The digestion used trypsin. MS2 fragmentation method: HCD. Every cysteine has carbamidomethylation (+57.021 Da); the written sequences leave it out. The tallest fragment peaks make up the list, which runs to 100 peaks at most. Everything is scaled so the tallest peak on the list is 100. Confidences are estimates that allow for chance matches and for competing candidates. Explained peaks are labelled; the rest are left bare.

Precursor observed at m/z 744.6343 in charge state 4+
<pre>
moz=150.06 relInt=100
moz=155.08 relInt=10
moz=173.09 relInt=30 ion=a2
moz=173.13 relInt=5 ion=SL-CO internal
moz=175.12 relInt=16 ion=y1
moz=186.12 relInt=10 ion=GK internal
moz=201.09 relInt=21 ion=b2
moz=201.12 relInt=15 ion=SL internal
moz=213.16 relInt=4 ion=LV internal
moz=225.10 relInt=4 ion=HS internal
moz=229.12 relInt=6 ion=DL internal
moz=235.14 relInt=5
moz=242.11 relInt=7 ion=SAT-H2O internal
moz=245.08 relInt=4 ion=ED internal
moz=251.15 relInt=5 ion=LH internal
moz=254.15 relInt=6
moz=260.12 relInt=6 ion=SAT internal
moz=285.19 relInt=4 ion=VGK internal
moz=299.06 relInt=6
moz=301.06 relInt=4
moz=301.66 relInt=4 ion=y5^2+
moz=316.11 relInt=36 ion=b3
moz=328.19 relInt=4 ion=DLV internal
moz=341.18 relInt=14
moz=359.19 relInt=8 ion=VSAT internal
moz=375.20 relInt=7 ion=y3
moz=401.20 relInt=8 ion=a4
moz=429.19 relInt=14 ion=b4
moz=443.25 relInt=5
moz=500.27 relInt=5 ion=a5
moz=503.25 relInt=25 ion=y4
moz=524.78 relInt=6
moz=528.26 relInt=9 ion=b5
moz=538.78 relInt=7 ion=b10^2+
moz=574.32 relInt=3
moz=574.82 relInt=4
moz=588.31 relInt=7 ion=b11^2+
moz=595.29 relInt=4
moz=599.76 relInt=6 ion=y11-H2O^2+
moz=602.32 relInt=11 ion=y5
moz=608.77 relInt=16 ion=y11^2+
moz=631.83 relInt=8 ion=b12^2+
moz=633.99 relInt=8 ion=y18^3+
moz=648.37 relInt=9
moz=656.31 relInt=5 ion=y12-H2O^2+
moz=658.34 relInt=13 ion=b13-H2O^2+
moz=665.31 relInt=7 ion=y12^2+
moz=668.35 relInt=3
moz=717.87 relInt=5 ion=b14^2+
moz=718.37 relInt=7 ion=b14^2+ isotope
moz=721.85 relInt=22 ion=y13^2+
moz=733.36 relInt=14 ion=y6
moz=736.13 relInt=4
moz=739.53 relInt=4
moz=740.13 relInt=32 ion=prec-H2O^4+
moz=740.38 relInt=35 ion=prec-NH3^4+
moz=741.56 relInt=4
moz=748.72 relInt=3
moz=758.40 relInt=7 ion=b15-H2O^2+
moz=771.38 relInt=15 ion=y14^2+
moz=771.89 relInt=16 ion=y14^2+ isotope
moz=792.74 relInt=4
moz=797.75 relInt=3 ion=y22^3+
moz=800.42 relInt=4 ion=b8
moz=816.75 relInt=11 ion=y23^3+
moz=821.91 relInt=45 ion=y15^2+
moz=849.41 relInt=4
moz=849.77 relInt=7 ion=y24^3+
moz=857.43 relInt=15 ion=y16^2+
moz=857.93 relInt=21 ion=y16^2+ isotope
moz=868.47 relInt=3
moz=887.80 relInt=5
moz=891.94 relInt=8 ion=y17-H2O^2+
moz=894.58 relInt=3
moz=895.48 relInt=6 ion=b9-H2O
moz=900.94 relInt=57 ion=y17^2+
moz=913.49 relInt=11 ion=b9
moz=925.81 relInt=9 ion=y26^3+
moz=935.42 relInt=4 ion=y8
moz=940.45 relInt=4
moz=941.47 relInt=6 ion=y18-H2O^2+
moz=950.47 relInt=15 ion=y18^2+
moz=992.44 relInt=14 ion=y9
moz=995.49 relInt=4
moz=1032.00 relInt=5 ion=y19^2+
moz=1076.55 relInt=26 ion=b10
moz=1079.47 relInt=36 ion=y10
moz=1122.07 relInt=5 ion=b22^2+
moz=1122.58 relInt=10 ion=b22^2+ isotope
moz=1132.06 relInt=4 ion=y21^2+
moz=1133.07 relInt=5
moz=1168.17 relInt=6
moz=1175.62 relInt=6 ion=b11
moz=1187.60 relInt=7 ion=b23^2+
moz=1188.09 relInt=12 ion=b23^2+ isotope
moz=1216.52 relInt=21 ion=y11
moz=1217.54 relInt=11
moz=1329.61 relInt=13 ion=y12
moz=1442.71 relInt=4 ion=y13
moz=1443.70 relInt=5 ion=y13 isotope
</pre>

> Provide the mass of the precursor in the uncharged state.
2974.508 Da. Working: subtract the proton mass 1.00728 from the m/z, then multiply by 4.

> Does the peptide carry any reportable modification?
No, nothing to report.

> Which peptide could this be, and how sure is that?
AEDLVGKSLYVSATVILHSGSDMVQAER
Est. probability: 99%
Alternatives: none

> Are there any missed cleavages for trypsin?
1; cleavage was missed after K7.

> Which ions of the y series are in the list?
y1, y3, y4, y5, y6, y8, y9, y10, y11, y12, y13, y14, y15, y16, y17, y18, y19, y21, y22, y23, y24 and y26.

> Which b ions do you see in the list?
b2, b3, b4, b5, b8, b9, b10, b11, b12, b14, b22 and b23.

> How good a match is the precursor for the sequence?
From the calculated m/z, 744.6340, an error of +0.4 ppm follows.